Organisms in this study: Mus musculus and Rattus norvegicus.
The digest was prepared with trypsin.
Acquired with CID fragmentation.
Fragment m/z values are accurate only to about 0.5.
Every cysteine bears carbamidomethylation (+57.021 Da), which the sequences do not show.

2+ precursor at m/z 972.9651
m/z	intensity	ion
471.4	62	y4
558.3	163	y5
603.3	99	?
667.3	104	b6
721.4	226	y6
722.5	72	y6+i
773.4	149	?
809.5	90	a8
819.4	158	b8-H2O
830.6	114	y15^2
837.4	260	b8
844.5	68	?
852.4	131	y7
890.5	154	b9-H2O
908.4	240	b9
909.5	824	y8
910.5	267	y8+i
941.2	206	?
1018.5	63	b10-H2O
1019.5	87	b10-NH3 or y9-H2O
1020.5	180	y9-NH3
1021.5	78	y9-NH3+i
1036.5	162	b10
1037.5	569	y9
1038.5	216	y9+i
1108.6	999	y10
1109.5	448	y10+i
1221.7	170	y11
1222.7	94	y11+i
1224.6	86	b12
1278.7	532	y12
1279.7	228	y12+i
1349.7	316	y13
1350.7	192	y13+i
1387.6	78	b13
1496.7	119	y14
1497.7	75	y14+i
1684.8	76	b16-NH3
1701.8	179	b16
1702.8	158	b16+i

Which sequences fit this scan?
GDLYM[+15.9949]AGLAQGMYSNLPK
Confidence: confident